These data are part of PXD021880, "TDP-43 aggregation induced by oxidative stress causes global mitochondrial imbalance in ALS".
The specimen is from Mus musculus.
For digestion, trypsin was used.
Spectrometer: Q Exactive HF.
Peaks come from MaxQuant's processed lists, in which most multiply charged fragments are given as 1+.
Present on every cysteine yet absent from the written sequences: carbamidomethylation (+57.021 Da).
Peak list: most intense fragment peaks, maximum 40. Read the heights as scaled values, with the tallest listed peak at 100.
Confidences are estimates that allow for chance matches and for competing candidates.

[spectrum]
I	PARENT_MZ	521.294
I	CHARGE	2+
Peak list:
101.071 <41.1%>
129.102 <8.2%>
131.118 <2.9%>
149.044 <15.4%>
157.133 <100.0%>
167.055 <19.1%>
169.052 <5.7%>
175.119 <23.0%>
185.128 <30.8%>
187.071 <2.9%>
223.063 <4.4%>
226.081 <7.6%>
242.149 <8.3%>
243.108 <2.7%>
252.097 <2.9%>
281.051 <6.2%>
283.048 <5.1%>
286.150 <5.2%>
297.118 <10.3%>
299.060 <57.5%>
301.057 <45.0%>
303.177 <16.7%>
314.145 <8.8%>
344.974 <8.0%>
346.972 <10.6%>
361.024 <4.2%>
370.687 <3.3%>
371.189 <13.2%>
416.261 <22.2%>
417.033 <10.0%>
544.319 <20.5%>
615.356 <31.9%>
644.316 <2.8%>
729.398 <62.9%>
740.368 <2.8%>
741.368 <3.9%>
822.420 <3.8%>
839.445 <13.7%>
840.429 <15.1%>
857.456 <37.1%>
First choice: ALQNAQLQR - firm, 99%
Molecular formula: C43H76N16O14
Calculated mass: 1040.5727 Da
Explained intensity: 61%
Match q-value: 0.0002
Precursor neutral mass: 1040.573 Da
Residues whose order the peaks leave open: A1-L2
Assigned peaks:
ion	m/z
y1	175.119
y2	303.177
y3	416.261
y4	544.319
y5	615.356
y6	729.398
y7	857.456
b2	185.128
y2-NH3	286.150
y7-NH3	840.429
a2	157.133
LQ internal	242.149
QN internal	243.108
QNA internal	314.145
imm. Q	101.071